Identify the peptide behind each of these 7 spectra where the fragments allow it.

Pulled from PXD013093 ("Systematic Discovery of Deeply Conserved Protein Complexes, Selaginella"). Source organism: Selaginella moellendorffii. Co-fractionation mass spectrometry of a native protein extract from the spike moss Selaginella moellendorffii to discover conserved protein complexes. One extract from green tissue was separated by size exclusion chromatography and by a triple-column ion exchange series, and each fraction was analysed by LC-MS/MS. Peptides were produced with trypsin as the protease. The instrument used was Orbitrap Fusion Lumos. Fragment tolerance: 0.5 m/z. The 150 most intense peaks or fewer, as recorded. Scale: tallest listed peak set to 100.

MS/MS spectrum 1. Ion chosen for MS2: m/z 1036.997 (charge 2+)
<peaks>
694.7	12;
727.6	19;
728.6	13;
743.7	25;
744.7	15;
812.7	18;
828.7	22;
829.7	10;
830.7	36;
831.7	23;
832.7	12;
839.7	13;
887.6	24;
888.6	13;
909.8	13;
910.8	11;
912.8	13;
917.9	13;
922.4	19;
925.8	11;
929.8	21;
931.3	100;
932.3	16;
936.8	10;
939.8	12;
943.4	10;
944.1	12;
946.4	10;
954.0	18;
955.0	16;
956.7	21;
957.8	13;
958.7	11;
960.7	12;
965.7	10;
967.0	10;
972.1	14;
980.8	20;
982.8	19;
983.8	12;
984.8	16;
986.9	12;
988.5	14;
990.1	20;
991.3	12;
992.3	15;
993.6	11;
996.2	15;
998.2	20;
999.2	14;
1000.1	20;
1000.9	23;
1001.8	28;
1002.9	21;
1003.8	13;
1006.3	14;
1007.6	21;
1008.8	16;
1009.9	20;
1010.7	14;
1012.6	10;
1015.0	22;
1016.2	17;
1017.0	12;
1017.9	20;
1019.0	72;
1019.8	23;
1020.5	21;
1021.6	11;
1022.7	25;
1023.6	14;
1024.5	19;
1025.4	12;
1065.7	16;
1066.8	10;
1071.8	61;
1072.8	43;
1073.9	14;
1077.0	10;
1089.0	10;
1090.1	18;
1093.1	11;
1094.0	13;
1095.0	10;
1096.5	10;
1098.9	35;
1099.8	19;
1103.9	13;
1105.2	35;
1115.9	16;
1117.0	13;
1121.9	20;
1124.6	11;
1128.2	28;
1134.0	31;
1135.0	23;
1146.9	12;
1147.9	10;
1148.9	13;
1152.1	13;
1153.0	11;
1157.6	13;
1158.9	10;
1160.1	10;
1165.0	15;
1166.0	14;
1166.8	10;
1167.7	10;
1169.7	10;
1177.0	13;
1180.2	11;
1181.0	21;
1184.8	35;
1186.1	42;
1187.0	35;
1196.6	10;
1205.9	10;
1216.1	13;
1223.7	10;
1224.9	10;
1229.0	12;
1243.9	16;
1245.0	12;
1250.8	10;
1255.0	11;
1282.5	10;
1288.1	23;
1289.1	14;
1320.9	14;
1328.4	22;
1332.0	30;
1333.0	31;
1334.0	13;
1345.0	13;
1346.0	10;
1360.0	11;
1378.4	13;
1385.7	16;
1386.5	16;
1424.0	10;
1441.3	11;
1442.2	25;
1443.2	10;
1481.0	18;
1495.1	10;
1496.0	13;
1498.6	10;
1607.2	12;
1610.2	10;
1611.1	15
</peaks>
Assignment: none found

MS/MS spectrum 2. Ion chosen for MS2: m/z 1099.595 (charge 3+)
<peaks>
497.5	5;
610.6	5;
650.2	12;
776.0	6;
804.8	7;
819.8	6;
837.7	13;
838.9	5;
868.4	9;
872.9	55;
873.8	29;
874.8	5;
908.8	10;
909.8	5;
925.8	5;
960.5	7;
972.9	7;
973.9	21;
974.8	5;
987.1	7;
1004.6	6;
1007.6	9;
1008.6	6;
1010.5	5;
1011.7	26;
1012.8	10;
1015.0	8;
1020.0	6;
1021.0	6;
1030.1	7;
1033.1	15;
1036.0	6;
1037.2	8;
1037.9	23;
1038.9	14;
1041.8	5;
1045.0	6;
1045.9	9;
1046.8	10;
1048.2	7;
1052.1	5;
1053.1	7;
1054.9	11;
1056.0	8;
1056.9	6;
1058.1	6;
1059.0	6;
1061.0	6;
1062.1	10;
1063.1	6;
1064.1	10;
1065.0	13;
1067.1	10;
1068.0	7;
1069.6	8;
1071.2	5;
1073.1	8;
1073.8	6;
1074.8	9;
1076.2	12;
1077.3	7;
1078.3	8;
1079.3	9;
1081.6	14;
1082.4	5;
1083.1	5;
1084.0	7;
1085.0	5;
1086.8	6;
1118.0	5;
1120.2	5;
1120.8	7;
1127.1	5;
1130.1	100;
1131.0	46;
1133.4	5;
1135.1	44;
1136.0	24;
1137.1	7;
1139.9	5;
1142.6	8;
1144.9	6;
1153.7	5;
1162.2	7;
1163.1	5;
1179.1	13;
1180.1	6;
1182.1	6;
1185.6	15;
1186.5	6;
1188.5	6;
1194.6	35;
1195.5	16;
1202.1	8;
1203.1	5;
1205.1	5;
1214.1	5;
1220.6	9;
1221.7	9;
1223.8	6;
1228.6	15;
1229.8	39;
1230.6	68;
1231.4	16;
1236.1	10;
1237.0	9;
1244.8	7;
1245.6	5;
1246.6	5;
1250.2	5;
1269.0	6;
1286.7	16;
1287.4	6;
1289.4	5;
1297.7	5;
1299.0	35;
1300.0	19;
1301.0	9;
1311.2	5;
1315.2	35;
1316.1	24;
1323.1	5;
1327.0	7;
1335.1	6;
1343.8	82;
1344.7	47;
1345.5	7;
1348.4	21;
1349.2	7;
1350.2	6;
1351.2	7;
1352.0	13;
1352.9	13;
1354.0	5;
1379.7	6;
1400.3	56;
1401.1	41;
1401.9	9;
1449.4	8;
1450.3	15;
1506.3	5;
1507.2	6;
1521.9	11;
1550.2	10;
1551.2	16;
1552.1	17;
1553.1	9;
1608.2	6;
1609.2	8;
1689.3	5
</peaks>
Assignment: no reliable match

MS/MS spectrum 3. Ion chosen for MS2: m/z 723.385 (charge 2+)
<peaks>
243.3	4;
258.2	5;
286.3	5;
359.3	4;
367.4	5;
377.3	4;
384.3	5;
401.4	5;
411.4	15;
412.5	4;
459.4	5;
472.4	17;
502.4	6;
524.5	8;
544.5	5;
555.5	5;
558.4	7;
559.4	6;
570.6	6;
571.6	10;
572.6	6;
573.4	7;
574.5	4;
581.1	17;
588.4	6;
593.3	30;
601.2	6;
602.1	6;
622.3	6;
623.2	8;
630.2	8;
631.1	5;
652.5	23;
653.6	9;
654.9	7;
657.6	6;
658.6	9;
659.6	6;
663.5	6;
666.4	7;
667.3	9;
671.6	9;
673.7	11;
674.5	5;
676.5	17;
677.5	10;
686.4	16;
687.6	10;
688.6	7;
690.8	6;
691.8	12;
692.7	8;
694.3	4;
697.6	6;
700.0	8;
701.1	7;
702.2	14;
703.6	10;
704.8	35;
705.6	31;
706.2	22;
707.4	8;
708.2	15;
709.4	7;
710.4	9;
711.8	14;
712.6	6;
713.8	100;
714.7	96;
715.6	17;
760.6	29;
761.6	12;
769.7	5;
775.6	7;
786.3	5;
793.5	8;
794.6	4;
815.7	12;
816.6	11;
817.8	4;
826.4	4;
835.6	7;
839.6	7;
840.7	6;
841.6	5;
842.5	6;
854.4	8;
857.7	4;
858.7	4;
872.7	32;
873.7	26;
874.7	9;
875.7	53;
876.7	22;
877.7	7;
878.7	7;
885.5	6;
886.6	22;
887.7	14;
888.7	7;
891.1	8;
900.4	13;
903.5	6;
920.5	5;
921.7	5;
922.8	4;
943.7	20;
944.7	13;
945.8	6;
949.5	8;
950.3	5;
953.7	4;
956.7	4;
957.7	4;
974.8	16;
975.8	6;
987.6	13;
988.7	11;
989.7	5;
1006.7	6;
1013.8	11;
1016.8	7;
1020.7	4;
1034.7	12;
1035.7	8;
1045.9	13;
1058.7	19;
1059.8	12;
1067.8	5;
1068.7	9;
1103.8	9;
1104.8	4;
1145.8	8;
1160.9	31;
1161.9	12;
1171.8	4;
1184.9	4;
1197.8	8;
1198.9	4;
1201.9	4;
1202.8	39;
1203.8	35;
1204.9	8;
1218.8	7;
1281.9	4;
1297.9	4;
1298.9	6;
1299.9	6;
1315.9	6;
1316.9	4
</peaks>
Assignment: WVDAVN[Deamidated]SVDAIKK
Estimated probability: 98%
Molecular formula: C65H104N16O21; Residues the ladder does not order: W1-V2
Identified fragments:
* 459.4 = y4
* 673.7 = y6
* 760.6 = y7
* 875.7 = y8
* 974.8 = y9
* 1045.9 = y10
* 1160.9 = y11
* 581.1 = y11++
* 286.3 = b2
* 401.4 = b3
* 472.4 = b4
* 571.6 = b5
* 686.4 = b6
* 872.7 = b8
* 987.6 = b9
* 1058.7 = b10
* 1171.8 = b11
* 1299.9 = b12
* 857.7 = y8-H2O
* 858.7 = y8-NH3
* 1281.9 = b12-H2O
* 674.5 = y6 13C
* 761.6 = y7 13C
* 876.7 = y8 13C
* 975.8 = y9 13C
* 1059.8 = b10 13C
* 1161.9 = y11 13C

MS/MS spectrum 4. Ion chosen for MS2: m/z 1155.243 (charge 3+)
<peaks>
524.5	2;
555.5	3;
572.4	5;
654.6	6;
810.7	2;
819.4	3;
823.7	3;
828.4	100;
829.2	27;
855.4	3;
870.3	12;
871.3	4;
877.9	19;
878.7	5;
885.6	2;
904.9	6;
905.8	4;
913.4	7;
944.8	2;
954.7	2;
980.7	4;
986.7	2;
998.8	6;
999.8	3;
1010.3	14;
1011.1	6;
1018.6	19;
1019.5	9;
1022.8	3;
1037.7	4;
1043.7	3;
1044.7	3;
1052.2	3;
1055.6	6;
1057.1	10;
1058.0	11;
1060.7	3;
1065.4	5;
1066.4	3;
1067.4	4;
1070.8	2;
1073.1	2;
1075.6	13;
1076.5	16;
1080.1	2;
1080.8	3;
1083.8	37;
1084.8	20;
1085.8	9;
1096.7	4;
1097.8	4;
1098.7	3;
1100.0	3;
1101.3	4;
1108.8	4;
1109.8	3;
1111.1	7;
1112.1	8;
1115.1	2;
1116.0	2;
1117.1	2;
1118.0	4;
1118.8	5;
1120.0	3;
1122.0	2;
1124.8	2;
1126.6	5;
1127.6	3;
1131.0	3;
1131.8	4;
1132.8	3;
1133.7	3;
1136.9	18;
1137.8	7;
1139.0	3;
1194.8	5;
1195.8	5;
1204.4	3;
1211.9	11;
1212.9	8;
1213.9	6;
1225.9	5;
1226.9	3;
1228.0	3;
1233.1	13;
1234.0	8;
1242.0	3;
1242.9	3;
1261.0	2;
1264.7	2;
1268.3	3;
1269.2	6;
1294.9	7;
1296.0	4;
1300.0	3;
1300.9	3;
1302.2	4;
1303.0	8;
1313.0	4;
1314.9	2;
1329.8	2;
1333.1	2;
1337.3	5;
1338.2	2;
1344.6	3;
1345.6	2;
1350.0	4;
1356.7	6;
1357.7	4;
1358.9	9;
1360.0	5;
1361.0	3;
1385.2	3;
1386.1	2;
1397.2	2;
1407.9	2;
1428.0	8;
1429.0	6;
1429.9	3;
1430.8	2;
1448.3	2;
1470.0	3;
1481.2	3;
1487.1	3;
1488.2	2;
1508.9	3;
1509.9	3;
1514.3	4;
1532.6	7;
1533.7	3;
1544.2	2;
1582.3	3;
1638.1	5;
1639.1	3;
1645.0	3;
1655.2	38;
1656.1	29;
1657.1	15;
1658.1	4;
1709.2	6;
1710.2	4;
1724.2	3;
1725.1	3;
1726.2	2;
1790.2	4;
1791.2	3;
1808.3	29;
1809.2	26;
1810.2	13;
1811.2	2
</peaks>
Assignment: SLVFTTDYAGVSADPIAVPAQ[Deamidated]FQPYGEIFMAR via the M+1 peak
Estimated probability: 70%
Competing matches: SLVFTTDYAGVSADPIAVPAQFQ[Deamidated]PYGEIFMAR via the M+1 peak (prob. 15%)
Identified fragments (top candidate):
* 524.5 = y4
* 823.7 = y7
* 986.7 = y8
* 1083.8 = y9
* 1211.9 = y10
* 1358.9 = y11
* 828.4 = y14++
* 1018.6 = y18++
* 1076.5 = y19++
* 998.8 = b9
* 1313.0 = b13
* 1428.0 = b14
* 1638.1 = b16
* 1709.2 = b17
* 1808.3 = b18
* 1037.7 = b10-H2O
* 1136.9 = b11-H2O
* 1294.9 = b13-H2O
* 999.8 = b9 13C
* 1084.8 = y9 13C
* 1137.8 = b11-H2O 13C
* 1212.9 = y10 13C
* 1296.0 = b13-H2O 13C
* 1360.0 = y11 13C
* 1429.0 = b14 13C
* 1639.1 = b16 13C
* 1710.2 = b17 13C
* 1809.2 = b18 13C

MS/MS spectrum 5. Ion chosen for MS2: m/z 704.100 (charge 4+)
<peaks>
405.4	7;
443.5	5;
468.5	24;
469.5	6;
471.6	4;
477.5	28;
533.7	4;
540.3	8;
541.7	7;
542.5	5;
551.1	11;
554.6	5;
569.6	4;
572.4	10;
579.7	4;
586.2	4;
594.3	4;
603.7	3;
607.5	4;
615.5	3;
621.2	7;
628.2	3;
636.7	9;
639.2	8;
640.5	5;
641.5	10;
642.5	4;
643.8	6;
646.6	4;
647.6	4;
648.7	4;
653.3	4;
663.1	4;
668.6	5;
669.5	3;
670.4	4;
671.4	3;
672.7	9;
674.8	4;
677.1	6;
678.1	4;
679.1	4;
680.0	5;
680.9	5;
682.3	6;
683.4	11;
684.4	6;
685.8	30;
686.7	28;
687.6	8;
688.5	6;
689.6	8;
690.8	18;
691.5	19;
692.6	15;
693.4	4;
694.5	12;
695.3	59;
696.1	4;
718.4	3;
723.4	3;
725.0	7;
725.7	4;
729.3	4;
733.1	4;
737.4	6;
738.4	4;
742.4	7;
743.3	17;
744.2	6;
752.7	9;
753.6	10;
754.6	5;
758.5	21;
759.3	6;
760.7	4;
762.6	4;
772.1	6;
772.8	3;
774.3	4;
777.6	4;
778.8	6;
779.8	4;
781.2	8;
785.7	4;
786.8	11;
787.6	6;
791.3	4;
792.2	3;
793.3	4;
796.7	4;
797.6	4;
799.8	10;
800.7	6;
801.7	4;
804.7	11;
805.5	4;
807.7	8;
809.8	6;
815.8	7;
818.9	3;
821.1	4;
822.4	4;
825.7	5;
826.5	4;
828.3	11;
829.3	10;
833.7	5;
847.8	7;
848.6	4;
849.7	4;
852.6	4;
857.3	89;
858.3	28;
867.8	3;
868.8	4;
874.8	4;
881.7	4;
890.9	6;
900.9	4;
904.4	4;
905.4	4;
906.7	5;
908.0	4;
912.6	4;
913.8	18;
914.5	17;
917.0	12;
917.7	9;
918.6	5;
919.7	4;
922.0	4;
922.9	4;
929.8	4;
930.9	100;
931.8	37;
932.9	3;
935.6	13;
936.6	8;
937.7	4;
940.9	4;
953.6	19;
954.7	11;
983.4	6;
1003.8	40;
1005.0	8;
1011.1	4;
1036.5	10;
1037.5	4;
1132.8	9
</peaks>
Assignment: KKEPVN[Deamidated]GEFEIVNLDFPNTTDSYR
Estimated probability: 55%
Competing matches: KKEPVNGEFEIVN[Deamidated]LDFPNTTDSYR (prob. 30%)
Identified fragments (top candidate):
* 540.3 = y4
* 641.5 = y5
* 742.4 = y6
* 953.6 = y8
* 828.3 = y14++
* 636.7 = b11++
* 743.3 = b13++
* 799.8 = b14++
* 857.3 = b15++
* 930.9 = b16++
* 1036.5 = b18++
* 691.5 = b18+++
* 642.5 = y5 13C
* 954.7 = y8 13C

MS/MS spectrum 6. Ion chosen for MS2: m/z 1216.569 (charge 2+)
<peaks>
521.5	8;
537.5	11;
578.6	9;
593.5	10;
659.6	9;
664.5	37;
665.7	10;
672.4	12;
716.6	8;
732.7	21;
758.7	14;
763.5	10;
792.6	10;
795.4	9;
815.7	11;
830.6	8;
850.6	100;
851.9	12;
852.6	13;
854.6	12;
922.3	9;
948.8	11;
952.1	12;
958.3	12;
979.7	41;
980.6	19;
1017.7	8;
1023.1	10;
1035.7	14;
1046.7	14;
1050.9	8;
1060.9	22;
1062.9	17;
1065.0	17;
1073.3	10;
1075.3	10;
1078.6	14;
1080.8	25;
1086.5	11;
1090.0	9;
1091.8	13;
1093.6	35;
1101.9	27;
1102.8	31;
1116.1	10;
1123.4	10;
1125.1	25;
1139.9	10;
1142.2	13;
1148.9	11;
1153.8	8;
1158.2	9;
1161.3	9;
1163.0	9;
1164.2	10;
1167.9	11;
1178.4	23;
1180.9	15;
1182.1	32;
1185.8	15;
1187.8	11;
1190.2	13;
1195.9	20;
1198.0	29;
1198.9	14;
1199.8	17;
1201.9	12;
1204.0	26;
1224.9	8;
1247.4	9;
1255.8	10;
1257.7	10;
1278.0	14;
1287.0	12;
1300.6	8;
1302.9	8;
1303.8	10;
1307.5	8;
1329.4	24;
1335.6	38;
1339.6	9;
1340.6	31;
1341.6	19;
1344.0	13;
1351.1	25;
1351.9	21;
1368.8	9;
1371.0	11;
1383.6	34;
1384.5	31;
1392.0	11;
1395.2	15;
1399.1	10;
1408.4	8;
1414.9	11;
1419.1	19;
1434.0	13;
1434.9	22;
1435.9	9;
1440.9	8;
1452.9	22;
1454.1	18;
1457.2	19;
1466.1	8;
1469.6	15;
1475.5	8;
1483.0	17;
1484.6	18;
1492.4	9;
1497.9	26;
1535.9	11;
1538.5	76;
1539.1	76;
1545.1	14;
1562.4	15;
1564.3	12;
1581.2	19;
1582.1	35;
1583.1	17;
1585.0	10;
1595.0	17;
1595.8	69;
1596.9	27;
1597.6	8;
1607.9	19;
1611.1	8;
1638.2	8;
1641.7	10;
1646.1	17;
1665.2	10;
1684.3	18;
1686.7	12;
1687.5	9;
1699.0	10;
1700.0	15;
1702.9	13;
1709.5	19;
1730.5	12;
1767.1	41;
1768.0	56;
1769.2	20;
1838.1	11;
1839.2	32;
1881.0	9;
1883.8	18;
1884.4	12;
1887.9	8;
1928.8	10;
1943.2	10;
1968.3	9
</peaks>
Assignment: DAWVLFNSFEELEGEAFEAAR via the M+2 peak
Estimated probability: 35%
Identified fragments:
* 593.5 = y5
* 664.5 = y6
* 850.6 = y8
* 979.7 = y9
* 1497.9 = y13
* 1585.0 = y14
* 1699.0 = y15
* 732.7 = b6
* 1080.8 = b9
* 1767.1 = b15
* 1838.1 = b16
* 1434.9 = b12-NH3
* 980.6 = y9 13C
* 1435.9 = b12-NH3 13C

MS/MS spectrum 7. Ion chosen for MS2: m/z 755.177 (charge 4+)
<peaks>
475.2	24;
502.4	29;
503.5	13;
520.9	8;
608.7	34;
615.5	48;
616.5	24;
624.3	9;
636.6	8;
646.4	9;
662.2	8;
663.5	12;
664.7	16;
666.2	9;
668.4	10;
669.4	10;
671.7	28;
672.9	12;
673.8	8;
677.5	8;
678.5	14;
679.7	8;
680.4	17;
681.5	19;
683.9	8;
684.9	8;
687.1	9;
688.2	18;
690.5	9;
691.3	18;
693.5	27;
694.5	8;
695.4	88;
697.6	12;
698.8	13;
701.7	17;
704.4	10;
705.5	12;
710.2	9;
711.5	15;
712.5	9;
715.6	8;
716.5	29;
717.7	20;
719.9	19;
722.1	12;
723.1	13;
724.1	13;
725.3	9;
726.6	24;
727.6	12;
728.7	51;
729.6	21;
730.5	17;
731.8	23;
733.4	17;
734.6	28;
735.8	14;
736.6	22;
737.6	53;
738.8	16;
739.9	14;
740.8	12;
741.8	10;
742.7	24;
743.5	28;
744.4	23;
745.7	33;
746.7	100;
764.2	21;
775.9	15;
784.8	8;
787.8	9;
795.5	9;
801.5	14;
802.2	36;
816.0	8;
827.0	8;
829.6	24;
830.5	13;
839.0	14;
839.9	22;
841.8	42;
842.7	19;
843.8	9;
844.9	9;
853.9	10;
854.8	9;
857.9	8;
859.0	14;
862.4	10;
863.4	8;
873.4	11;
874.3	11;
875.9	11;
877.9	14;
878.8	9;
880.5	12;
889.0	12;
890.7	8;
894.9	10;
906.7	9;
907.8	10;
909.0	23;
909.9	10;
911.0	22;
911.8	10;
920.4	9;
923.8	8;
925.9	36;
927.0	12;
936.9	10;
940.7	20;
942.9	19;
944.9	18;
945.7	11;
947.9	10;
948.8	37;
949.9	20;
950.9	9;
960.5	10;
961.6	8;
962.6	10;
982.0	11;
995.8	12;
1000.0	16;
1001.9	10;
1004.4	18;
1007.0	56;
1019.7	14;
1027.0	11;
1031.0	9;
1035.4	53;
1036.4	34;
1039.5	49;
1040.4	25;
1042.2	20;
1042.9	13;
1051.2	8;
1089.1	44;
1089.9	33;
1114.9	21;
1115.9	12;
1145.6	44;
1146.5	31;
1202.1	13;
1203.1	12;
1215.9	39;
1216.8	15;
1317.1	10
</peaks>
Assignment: VPSKPQVLVPIAN[Deamidated]GSEEMEAVIIIDVLR
Estimated probability: 85%
Molecular formula: C135H229N33O42S; Residues the ladder does not order: V1-V7, L8-V9, P10-G14, S15-E17, M18-A20, D25-R28
Identified fragments:
* 502.4 = y4
* 615.5 = y5
* 728.7 = y6
* 841.8 = y7
* 940.7 = y8
* 736.6 = b7
* 948.8 = b9
* 701.7 = b14++
* 874.3 = b17++
* 1039.5 = b20++
* 1089.1 = b21++
* 1145.6 = b22++
* 616.5 = y5 13C
* 729.6 = y6 13C
* 842.7 = y7 13C
* 949.9 = b9 13C